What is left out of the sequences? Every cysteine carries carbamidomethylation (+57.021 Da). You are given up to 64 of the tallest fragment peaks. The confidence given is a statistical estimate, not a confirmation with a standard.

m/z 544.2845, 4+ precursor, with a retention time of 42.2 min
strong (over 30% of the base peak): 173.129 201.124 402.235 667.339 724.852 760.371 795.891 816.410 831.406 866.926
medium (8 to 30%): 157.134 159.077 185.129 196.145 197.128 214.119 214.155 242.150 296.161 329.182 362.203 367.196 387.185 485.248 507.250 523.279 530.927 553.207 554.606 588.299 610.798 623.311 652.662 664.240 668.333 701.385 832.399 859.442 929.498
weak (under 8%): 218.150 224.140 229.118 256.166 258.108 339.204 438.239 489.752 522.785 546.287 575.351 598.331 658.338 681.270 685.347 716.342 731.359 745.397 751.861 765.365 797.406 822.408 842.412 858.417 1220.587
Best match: SLQLAAAADLSENKREDGSAK [0.99]
Modifications: none
Formula: C89H152N28O35
Calculated mass: 2173.0975 Da
Precursor error: +5.2 ppm
Explained intensity: 60%
Bonds covered: 11 of 20
Source protein: PR domain zinc finger protein 2 (PRDM2, Q13029)
Protein positions: 1652-1672
Observed mass: 2173.109 Da
Order not shown by the fragments: S1-L2, S11-D17, G18-S19, A20-K21
Assignments:
  218.150 y2
  362.203 y4
  1220.587 y11
  610.798 y11 2+
  667.339 y12 2+
  724.852 y13 2+
  760.371 y14 2+
  507.250 y14 3+
  795.891 y15 2+
  530.927 y15 3+
  831.406 y16 2+
  554.606 y16 3+
  866.926 y17 2+
  201.124 b2
  329.182 b3
  658.338 y12-H2O 2+
  716.342 y13-NH3 2+
  751.861 y14-NH3 2+
  822.408 y16-H2O 2+
  858.417 y17-NH3 2+
  173.129 a2
  157.134 internal LA-CO
  159.077 internal SA
  185.129 internal LA
  214.119 internal AAA
  214.155 internal LQ-CO
  229.118 internal DL
  242.150 internal LQ
  256.166 internal LAA
  258.108 internal AAD
  387.185 internal ADLS

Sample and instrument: Sample organism: Homo sapiens. Conditions of this sample: strain: U2OS; treatment: hydroxyurea; time: 24 h; extract: His10-SUMO-2 conjugate purification (denaturing). Cleaved with trypsin. For these spectra the fragmentation method was HCD.